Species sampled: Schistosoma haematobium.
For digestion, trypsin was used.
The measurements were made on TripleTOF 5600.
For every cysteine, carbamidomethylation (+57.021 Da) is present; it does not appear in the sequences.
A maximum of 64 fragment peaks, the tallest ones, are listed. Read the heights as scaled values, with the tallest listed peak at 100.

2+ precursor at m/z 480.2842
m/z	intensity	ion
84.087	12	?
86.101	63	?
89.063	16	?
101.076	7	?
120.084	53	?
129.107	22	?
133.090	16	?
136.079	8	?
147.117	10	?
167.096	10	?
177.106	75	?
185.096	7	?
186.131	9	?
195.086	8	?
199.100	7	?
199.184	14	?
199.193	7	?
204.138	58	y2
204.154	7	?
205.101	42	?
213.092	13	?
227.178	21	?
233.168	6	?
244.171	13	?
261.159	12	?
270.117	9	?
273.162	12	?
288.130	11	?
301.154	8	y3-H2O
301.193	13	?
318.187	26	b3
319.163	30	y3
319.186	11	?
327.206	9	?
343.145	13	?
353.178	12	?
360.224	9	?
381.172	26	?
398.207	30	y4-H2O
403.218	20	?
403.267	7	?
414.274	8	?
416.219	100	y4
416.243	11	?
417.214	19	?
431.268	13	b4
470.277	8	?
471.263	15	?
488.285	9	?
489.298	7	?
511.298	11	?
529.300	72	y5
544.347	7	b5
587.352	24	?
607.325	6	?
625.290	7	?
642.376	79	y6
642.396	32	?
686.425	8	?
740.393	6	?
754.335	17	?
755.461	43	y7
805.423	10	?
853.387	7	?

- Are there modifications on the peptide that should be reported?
  No, none.

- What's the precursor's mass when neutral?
  By the relation M = (m/z − 1.00728) × 2, M is 958.554 Da.

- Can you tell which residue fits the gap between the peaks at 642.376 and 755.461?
  Taking the difference yields 113.085, in agreement with leucine or isoleucine (L/I), residue mass 113.084.

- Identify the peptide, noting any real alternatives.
  GFILLPDGK, almost certain

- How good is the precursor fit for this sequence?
  The error is +5.3 ppm relative to the theoretical m/z of 480.2817.

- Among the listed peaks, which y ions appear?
  y2, y3, y4, y5, y6 and y7.